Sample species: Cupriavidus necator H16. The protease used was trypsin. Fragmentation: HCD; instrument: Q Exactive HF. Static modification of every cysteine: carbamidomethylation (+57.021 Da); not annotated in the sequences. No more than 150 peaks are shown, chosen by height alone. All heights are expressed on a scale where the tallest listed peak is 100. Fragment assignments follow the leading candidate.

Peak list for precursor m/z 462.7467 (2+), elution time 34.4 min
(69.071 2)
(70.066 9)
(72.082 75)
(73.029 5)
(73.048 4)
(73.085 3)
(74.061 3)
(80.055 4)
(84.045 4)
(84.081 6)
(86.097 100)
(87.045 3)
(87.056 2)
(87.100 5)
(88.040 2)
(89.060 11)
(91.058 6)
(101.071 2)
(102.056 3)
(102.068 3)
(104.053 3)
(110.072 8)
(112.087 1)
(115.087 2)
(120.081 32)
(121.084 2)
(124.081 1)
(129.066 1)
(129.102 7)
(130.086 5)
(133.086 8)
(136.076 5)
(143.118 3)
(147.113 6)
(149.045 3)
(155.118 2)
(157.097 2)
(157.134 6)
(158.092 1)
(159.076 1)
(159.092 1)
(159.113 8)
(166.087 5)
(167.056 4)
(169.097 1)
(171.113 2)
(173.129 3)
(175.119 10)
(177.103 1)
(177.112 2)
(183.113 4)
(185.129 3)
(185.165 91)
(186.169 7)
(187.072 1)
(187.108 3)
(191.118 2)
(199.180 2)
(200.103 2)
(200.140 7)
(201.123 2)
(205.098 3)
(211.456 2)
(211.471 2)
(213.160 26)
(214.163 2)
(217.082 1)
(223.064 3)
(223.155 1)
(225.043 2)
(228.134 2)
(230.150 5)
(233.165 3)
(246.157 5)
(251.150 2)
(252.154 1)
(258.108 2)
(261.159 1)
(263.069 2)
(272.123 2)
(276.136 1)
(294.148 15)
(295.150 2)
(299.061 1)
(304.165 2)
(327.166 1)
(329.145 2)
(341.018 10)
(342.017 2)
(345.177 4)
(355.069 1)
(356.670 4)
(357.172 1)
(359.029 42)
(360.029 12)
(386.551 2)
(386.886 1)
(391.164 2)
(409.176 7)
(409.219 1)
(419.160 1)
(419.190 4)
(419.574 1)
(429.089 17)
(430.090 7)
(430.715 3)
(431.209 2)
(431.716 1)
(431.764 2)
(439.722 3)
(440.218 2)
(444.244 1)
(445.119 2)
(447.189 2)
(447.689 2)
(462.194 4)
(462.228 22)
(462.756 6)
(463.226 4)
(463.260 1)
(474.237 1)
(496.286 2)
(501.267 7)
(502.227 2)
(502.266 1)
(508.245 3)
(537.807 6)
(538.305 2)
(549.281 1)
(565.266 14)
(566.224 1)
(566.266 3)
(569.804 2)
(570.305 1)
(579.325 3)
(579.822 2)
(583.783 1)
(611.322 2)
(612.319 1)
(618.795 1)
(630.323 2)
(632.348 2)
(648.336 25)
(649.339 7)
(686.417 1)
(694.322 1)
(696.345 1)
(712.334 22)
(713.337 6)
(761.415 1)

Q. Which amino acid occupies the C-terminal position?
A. Residue: lysine (K).

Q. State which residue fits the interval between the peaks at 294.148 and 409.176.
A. Peak-to-peak difference 115.028; matches aspartate (D), residue mass 115.027.

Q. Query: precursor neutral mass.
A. 923.479 Da = 2 × (m/z − 1.00728).

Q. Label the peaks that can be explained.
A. [(86.10, "imm. L/I"), (185.17, "a2"), (72.08, "imm. V"), (120.08, "imm. F"), (213.16, "b2"), (648.34, "y6-CH4SO"), (712.33, "y6"), (294.15, "y2"), (565.27, "y5"), (129.10, "y1-H2O"), (649.34, "y6-CH4SO+i"), (186.17, "a2+i"), (501.27, "y5-CH4SO"), (409.18, "y3"), (84.08, "imm. K-NH3"), (147.11, "y1"), (713.34, "y6+i"), (87.10, "imm. L/I+i"), (230.15, "y2-CH4SO"), (130.09, "y1-NH3"), (356.67, "y6(2+)"), (345.18, "y3-CH4SO"), (419.19, "internal FGVD"), (233.17, "internal IF-CO"), (508.25, "y4"), (104.05, "imm. M"), (73.09, "imm. V+i"), (205.10, "internal FG"), (566.27, "y5+i"), (121.08, "imm. F+i"), (88.04, "imm. D"), (263.07, "internal DM[Oxidation]"), (304.17, "internal FGV"), (272.12, "internal GVD"), (157.10, "internal GV"), (214.16, "b2+i"), (391.16, "y3-H2O"), (295.15, "y2+i"), (444.24, "y4-CH4SO"), (694.32, "y6-H2O"), (276.14, "y2-H2O"), (261.16, "internal IF"), (502.27, "y5-CH4SO+i"), (177.10, "internal FG-CO"), (357.17, "y6(2+)+i"), (419.16, "internal GVDM[Oxidation]"), (761.42, "y7-CH4SO")]

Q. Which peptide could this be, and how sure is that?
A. VIFGVDM[Oxidation]K (0.99)

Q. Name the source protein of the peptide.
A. Acyl-CoA synthetase (AMP-forming)/AMP-acid ligase II (H16_A1519, Q0KBH0), residues 363 to 370.

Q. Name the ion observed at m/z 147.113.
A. The signal at m/z 147.113 is annotated y1: the last residue (K), charge 1+.